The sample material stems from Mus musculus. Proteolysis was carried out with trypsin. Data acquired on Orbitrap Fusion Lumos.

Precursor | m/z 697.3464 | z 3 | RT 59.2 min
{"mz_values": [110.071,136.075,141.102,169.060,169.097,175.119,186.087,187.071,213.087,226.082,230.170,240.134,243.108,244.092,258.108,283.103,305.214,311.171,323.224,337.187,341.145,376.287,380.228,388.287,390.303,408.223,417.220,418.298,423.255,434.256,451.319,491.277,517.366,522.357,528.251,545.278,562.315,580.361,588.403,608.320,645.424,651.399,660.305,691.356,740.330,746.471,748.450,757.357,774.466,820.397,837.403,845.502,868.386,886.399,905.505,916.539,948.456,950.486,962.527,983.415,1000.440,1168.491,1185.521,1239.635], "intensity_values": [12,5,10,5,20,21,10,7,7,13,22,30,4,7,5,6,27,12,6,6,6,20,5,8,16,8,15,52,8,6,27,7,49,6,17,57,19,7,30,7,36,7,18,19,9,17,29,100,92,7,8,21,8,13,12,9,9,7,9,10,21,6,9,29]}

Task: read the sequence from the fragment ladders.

With m/z 697.3464 and charge 3+, the precursor has a neutral mass of 2089.017 Da.

y ladder as read from the C-terminus, with water plus a proton (19.018) as the base:
y1 175.119: +156.101 = R
y? 417.220: +242.101 = tentatively N + Q, order unknown
y? 545.278: +128.058 = Q
y? 660.305: +115.027 = D
y? 757.357: +97.052 = P
y? 886.399: +129.042 = E
y? 1000.440: +114.041 = N
y? 1185.521: +185.081 = tentatively A + N, or G + Q, order unknown
What remains between the final y ion and the whole peptide (MH+)? 904.50 = residues left unassigned

Starting from a proton (1.007), the b series reads from the N-terminus:
b1 418.298: +417.291 = L/I with the terminal +304.21
b2 517.366: +99.068 = V
b3 588.403: +71.037 = A
b4 645.424: +57.021 = G
b5 774.466: +129.042 = E
b6 905.505: +131.039 = M
b7 962.527: +57.022 = G

The complement of y 1000.440 lies 128.06 from b 962.527: Q

The steps fix (tmtpro)-LVAGEMGQNEPDQ{242.101}R, where a mass stands for residues that they leave open. L = Leu or Ile.

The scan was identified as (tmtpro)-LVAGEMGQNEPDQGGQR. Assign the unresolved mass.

The gap of 242.101 is GGQ, calculated 242.102.
Its calculated mass is 2089.018 Da, and the precursor gives 2089.017.

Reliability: 99%
Fragment ions: y7 (757.357); b5 (774.466); y5 (545.278); b1 (418.298); b2 (517.366); b4 (645.424); b3 (588.403); cleaved tag (305.214); y9 (1000.440); y1 (175.119); y6 (660.305); y5-NH3 (528.251); a5 (746.471); a1 (390.303); y4 (417.220); internal-NE-H2O (226.082); y8 (886.399); b6 (905.505); internal-GQ (186.087); y9-NH3 (983.415); y11 (1185.521); y7-NH3 (740.330); b7 (962.527); y8-H2O (868.386); internal-NE (244.092); internal-GE (187.071); internal-PD (213.087); y11-NH3 (1168.491); internal-NEP (341.145); internal-GE-H2O (169.060); internal-AGE (258.108); internal-QN (243.108)